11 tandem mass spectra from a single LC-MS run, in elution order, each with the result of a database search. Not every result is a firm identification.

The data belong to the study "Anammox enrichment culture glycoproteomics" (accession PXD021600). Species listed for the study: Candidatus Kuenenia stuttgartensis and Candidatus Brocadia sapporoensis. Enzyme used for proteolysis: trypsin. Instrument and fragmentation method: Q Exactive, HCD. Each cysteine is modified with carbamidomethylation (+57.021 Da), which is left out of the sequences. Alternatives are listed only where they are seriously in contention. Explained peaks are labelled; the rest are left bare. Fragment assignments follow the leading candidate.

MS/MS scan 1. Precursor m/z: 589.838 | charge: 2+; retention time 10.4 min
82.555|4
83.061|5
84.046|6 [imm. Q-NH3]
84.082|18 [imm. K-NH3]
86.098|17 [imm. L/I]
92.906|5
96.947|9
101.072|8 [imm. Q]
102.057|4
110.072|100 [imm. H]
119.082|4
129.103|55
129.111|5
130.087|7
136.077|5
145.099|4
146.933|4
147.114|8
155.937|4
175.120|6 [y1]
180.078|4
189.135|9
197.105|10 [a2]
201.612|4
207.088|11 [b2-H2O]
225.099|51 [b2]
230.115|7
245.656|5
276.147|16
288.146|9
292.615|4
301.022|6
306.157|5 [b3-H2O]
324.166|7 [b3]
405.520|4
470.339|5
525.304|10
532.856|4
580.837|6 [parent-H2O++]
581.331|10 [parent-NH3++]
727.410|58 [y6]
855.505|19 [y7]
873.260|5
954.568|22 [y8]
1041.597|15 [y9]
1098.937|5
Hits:
#1 HSVKPLAQE[+14.0157]R | 65%
#2 HSVKPLAQER[+14.0157] | 25%
The fragments leave the site open.

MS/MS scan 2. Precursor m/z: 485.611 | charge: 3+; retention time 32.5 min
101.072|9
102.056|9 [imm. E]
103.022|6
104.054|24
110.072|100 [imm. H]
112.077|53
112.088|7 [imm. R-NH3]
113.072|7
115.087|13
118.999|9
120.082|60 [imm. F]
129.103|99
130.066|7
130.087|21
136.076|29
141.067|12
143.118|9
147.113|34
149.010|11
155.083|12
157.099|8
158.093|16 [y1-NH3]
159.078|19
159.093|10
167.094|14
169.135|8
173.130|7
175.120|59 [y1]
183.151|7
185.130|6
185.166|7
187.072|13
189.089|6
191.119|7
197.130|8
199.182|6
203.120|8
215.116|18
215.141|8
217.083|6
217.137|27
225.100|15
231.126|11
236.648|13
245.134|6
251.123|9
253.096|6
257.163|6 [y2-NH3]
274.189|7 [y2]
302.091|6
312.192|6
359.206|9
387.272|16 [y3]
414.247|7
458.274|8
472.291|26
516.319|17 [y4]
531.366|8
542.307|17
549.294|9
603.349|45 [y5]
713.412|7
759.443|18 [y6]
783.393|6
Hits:
#1 VKHSPFK[+27.9949]SELVR | 85%
#2 another sequence or form | 15%
Modifications: formylation on K7
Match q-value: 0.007

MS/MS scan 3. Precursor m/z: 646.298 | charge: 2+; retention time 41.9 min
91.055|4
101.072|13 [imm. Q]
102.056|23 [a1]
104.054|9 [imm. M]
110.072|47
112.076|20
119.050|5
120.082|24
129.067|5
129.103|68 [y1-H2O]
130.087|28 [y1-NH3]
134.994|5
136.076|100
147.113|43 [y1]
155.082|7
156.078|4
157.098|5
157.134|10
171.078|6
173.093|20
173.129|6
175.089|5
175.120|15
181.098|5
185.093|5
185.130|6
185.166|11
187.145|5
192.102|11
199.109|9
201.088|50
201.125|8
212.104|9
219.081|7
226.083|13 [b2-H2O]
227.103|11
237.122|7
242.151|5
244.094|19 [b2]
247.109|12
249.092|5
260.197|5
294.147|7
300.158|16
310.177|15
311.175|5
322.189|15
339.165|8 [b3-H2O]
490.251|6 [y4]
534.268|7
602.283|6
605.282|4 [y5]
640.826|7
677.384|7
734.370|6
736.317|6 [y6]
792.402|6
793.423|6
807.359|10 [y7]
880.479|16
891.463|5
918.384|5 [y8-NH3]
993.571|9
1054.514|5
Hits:
#1 ENLQAMDES[+27.9949]VK | 85%
#2 another sequence or form | 15%
Modifications: formylation on S9
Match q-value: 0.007

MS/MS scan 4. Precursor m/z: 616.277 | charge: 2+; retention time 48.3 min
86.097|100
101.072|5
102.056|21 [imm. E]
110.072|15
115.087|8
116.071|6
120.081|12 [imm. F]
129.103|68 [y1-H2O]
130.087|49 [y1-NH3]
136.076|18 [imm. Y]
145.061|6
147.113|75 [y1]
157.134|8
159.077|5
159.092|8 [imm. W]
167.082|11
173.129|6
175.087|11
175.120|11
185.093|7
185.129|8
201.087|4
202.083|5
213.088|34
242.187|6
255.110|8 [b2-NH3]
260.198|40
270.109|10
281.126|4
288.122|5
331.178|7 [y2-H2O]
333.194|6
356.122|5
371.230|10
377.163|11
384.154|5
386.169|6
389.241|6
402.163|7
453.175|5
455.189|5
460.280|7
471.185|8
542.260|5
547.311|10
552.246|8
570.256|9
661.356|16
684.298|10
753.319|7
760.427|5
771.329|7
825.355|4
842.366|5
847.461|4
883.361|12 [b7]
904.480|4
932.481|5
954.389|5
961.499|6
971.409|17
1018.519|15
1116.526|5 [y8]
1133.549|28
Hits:
#1 DRYFEGDW[+15.9949]K | 40%
#2 another sequence or form | 60%

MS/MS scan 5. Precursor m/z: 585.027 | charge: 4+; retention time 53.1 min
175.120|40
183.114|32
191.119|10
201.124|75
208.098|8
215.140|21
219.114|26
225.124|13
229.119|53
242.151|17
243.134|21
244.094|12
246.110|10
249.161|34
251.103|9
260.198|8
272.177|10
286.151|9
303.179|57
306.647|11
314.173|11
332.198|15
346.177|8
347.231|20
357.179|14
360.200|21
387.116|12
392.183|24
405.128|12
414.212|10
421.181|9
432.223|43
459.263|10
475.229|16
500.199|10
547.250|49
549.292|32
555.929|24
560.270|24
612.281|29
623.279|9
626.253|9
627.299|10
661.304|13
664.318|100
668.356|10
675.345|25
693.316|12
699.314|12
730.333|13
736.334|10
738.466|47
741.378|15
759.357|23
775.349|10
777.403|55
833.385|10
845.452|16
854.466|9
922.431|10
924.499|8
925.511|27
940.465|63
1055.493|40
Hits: no reliable match

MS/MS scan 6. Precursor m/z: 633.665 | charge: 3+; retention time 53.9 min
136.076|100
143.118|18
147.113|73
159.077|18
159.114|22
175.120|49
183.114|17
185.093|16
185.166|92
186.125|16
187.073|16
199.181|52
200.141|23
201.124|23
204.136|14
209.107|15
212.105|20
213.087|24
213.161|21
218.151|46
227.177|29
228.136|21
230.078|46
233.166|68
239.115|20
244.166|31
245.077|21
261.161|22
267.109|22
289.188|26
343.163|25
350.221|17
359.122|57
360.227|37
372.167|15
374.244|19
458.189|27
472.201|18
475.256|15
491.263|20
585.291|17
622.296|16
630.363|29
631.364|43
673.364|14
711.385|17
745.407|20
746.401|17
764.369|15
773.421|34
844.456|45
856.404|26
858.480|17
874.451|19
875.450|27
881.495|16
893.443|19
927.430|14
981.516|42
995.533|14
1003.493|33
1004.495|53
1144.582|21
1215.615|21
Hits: unidentified

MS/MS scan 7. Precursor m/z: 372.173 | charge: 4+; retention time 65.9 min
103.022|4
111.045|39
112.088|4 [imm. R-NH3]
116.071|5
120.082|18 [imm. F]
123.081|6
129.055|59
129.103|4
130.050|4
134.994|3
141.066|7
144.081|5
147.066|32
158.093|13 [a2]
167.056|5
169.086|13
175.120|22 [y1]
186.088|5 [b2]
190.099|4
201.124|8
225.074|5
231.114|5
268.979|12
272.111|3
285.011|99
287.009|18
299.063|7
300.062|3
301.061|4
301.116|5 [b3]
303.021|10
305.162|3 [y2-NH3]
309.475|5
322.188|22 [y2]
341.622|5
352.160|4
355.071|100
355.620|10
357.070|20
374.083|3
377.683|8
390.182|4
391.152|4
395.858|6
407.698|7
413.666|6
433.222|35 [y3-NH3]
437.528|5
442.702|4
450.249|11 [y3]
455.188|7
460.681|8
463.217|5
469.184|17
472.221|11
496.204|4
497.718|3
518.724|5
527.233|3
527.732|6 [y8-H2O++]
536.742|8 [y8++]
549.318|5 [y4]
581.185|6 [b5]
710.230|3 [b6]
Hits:
#1 ANDLEEVQVQFR, carrying a calcium ion in place of two protons (+37.947 Da) at an undetermined site | 90%
Protein match: Small soluble cyt c (naxL, Q1Q7P4)
Position in protein: 103-114
Species: Kuenenia stuttgartiensis

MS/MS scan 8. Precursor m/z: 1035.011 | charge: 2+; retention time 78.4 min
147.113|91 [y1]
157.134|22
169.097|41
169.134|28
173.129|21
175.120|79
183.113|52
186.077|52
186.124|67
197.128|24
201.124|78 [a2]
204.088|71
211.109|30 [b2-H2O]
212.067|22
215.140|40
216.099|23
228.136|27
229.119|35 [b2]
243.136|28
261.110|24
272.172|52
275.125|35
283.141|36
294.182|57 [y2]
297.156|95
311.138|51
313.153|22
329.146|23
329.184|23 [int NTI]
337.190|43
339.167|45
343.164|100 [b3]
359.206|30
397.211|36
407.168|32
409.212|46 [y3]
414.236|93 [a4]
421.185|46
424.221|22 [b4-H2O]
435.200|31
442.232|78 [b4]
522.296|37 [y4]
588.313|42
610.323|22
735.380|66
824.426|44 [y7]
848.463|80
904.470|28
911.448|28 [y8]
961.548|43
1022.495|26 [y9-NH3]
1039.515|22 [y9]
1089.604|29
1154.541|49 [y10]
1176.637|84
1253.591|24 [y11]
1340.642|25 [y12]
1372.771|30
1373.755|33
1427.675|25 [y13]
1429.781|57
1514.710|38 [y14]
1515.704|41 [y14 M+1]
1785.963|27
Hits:
#1 [+27.9949]-LSNVLSSSVDQSSNTIDFK | 55%
#2 LS[+27.9949]NVLSSSVDQSSNTIDFK | 30%
#3 another sequence or form | 15%
The fragments leave the site open.

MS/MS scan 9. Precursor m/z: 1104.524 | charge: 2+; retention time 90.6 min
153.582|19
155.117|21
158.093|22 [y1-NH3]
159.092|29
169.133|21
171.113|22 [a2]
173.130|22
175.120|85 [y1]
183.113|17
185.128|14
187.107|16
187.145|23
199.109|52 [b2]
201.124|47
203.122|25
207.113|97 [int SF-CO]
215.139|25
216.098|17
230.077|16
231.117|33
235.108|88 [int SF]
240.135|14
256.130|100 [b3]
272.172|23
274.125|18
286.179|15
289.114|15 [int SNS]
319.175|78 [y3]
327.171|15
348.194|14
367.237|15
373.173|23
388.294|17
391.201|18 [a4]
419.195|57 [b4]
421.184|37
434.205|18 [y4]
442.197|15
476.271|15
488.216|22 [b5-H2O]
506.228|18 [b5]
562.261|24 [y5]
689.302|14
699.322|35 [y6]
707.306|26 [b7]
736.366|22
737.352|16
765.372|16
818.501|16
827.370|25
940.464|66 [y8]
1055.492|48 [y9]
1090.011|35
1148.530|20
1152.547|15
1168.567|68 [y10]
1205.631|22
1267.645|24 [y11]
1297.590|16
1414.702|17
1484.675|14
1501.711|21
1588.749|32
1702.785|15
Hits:
#1 [+27.9949]-VAGYSNSSFVIDLQHQDGSR | 90%
Modifications: formylation on the N-terminus
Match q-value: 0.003
Protein match: S-layer protein (KsCSTR_09970, A0A6G7GLF5)
Position in protein: 563-582
Species: Kuenenia stuttgartiensis

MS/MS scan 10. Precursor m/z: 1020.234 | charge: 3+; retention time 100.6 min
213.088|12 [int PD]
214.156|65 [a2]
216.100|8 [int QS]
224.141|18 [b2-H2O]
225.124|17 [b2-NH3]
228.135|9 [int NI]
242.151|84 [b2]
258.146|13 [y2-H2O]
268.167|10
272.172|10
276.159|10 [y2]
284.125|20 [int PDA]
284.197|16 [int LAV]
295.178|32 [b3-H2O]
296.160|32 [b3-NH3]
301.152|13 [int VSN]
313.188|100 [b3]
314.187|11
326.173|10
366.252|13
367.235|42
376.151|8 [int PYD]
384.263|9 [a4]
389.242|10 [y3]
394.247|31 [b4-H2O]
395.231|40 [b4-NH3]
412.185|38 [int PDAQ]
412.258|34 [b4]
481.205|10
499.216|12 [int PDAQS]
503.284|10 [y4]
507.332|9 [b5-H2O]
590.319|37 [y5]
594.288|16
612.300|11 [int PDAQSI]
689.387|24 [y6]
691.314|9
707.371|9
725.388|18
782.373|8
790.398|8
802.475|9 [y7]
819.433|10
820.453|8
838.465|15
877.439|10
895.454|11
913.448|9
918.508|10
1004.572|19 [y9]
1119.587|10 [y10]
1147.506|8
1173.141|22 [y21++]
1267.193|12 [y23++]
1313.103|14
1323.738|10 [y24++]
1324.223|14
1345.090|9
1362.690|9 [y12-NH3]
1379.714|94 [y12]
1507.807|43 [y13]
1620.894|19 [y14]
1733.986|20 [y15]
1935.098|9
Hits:
#1 QLAVISTPDAQSILIKPYDTTIVSNIEK at M+1 | 99%
Modifications: none
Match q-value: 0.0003
Protein match: Ribosome-recycling factor (rrf, Q1Q2J2)
Position in protein: 54-81
Species: Kuenenia stuttgartiensis

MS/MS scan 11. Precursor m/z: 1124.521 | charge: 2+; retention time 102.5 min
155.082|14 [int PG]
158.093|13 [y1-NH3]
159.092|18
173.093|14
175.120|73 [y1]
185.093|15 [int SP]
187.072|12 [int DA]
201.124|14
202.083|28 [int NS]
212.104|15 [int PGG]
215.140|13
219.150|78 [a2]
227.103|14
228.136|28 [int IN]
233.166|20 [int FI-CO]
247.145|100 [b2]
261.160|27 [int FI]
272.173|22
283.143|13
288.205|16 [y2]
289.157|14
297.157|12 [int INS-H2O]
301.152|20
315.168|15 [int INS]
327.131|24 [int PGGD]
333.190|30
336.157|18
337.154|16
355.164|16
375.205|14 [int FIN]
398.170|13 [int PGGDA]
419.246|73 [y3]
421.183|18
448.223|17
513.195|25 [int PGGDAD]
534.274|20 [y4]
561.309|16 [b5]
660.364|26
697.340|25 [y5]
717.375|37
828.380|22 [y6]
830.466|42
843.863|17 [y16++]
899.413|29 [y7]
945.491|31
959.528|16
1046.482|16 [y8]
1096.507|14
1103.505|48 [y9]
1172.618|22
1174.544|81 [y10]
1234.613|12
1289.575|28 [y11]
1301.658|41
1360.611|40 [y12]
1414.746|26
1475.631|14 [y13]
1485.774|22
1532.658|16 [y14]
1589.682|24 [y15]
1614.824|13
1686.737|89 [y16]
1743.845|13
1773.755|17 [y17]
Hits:
#1 VFINSPGGDADAGFAMYDMLR at M+1 | 99%
Modifications: none
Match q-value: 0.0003
Protein match: ATP-dependent Clp protease proteolytic subunit (clp, Q1PYX1)
Position in protein: 72-92
Species: Kuenenia stuttgartiensis